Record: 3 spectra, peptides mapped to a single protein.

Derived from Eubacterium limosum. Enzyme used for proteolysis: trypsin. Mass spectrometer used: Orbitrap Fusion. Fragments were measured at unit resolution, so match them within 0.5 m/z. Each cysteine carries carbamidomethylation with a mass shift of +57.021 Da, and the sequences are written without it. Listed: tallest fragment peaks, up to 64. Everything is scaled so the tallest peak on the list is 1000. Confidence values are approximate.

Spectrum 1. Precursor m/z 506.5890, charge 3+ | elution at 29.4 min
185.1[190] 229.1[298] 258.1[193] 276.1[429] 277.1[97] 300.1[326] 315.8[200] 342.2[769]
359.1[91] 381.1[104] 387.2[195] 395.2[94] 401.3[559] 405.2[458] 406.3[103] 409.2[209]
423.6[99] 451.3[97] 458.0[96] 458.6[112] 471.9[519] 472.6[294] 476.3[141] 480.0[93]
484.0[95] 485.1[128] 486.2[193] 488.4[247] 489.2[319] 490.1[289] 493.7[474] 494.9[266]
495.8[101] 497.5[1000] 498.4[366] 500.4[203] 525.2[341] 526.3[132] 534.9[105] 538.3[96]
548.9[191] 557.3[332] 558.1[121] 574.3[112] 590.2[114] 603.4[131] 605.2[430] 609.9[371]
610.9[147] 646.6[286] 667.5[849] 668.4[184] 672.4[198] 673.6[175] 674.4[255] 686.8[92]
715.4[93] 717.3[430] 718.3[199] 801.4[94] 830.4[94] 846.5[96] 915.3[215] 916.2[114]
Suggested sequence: ALDPQFENVVEEK
P(correct): 99%
Fragment ions: b2 = 185.1, y2-H2O = 258.1, y2 = 276.1, b3 = 300.1, y6++ = 359.1, b7++ = 401.3, y3 = 405.2, y3 13C = 406.3, y7++ = 423.6, y4-H2O = 486.2, y8++ = 497.5, b5 = 525.2, b5 13C = 526.3, b10++ = 557.3, y5 = 603.4, y10++ = 609.9, y11++ = 667.5, b12++ = 686.8, y6 = 717.3, y6 13C = 718.3, b7 = 801.4, y7 = 846.5, b8 = 915.3, b8 13C = 916.2

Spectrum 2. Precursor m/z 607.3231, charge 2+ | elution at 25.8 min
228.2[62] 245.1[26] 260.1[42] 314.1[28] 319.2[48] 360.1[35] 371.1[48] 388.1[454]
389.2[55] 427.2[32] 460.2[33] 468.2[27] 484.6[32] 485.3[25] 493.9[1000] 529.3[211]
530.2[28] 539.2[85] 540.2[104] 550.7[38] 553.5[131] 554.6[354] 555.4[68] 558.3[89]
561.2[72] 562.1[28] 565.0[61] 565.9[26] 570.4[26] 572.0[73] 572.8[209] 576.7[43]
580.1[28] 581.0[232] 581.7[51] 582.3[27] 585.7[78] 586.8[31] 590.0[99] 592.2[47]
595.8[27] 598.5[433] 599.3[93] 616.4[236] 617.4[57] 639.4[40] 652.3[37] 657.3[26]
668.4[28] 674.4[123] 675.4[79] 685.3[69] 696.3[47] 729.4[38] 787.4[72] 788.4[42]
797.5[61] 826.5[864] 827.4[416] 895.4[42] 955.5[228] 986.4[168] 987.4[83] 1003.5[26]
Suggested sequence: LNCPISPIGSR
P(correct): 99%
Fragment ions: b2 = 228.2, y2-NH3 = 245.1, y3 = 319.2, a3 = 360.1, b3-NH3 = 371.1, b3 = 388.1, b3 13C = 389.2, b4-NH3 = 468.2, b4 = 485.3, y9++ = 493.9, y5 = 529.3, y5 13C = 530.2, y10++ = 550.7, parent-H2O++ = 598.5, y6 = 616.4, y6 13C = 617.4, b6-NH3 = 668.4, b6 = 685.3, y7 = 729.4, y8 = 826.5, y8 13C = 827.4, b8 = 895.4, y9 = 986.4, y9 13C = 987.4

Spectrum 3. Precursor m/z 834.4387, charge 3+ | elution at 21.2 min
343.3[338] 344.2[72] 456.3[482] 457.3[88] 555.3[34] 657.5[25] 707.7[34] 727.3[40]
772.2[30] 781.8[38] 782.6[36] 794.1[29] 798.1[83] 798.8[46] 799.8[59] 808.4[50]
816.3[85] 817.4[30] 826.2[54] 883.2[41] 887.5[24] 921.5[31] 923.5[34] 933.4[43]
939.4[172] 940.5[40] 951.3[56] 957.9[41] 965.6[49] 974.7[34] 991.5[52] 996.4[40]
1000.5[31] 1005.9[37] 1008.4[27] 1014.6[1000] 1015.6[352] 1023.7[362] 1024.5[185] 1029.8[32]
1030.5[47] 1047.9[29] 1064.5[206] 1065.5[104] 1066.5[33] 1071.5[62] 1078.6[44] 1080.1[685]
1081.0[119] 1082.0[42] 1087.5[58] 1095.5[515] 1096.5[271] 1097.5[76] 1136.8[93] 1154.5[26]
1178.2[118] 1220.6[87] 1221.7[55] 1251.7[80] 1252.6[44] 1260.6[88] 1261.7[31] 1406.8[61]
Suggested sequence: TQVDPADVIGVGVDFTACTVLPVK
P(correct): 99%
Fragment ions: y3 = 343.3, y4 = 456.3, y4 13C = 457.3, y5 = 555.3, b7 = 727.3, y15++ = 781.8, y7 = 816.3, y7 13C = 817.4, y8 = 887.5, b9-H2O = 921.5, b18++ = 923.5, b9 = 939.4, b9 13C = 940.5, b10 = 996.4, b20-H2O++ = 1014.6, b20++ = 1023.7, y20++ = 1029.8, b21++ = 1080.1, b11 = 1095.5, b11 13C = 1096.5, y22++ = 1136.8, b23++ = 1178.2, b13 = 1251.7, b13 13C = 1252.6, y13 = 1406.8

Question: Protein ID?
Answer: Ribulokinase (araB, A0AAC9QUT7).

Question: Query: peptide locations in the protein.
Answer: TQVDPADVIGVGVDFTACTVLPVK (77-100), ALDPQFENVVEEK (222-234), LNCPISPIGSR (235-245).

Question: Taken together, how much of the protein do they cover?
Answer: Coverage = 48/556 residues = 9%.